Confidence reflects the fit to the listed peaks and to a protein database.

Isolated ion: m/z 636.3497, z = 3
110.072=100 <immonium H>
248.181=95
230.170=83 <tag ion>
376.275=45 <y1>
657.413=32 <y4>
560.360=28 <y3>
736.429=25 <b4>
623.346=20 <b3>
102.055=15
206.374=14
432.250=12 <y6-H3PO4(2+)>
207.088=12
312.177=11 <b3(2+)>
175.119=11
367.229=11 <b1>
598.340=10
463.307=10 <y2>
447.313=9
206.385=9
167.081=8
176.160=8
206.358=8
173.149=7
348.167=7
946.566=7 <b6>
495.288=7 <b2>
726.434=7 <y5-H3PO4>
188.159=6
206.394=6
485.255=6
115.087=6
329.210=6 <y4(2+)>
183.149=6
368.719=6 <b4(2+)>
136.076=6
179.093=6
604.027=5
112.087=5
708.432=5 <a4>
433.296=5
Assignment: [TMT6plex]-HQQIPLHS[Phospho]PPSK[TMT6plex] - confident
Chemical formula: C77[13C]8H138N21[15N]2O24P
Monoisotopic mass: 1906.0232 Da
Mass error: +2.1 ppm
Cleavages seen: 9 of 11
Organism: Homo sapiens

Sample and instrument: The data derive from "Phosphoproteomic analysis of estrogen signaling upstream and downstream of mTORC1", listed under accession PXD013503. The sample was sourced from Homo sapiens. Run on Q Exactive.